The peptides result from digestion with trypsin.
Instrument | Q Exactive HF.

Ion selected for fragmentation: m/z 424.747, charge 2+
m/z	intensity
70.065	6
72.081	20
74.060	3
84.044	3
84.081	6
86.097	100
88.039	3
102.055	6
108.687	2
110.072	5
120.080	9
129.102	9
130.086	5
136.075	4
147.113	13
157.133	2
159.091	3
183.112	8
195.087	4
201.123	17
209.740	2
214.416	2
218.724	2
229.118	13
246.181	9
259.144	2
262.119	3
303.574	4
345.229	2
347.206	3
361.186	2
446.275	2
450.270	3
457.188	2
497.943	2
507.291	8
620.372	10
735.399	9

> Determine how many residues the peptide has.
The peptide has 8 residues.

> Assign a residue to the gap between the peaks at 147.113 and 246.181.
It works out to 99.068, which fits valine (V) (residue mass 99.068).

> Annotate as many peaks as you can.
72.081 (imm(V)), 84.081 (imm(K-NH3)), 86.097 (imm(L/I)), 88.039 (imm(D)), 120.080 (imm(F)), 129.102 (y1-H2O), 130.086 (y1-NH3), 147.113 (y1), 201.123 (a2), 229.118 (b2), 246.181 (y2), 262.119 (internal-GGF), 361.186 (internal-GGFV), 450.270 (y4), 507.291 (y5), 620.372 (y6), 735.399 (y7)

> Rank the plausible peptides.
LDLGGFVK
Posterior probability: 99%

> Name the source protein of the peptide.
Signal transducing adaptor family member 2 (STAP2, A0A3Q1M2I8), residues 63 to 70.